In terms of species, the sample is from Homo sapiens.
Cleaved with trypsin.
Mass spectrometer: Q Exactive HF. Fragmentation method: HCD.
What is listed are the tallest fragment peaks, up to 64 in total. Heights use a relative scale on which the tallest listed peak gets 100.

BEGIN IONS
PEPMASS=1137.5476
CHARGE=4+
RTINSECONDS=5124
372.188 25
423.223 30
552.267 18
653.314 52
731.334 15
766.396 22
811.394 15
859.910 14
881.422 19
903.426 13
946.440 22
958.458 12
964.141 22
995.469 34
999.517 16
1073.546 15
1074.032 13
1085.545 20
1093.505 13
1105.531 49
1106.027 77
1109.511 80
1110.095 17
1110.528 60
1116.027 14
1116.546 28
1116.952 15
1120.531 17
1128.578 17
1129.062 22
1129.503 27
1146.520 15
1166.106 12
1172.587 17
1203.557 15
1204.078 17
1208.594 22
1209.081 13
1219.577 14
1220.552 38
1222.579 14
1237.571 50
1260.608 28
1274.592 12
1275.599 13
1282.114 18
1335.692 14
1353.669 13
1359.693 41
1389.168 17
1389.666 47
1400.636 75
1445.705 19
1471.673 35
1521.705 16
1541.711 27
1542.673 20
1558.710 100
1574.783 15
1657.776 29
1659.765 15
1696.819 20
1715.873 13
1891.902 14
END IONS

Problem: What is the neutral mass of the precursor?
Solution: Mass (neutral) 4546.161 Da, computed as (m/z − 1.00728) × 4.

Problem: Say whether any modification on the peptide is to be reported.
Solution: Yes. Mods: oxidation on M23.

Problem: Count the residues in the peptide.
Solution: Residue count: 40.

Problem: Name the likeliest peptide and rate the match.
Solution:
* SGINPFDSQEAKPYKNDPEILAM(+15.99)TNLVSAYQNNDITEFEK (confidence 0.99)

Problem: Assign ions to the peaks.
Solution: b4 372.188, y3 423.223, y4 552.267, y5 653.314, b7 731.334, y6 766.396, y7 881.422, b9 946.440, b26^3+ 964.141, y8 995.469, y19-H2O^2+ 1093.505, y9 1109.511, b20^2+ 1116.027, b11 1146.520, b21^2+ 1172.587, y10-H2O 1219.577, y10-NH3 1220.552, y10 1237.571, b12 1274.592, b12 M+1 1275.599, b13-H2O 1353.669, b25^2+ 1389.168, b25^2+ M+1 1389.666, y11 1400.636, b26^2+ 1445.705, y12 1471.673, y13 1558.710, y14 1657.776, b17 1891.902

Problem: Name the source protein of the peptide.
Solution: COP9 signalosome complex subunit 2 (COPS2, P61201), residues 289 to 328.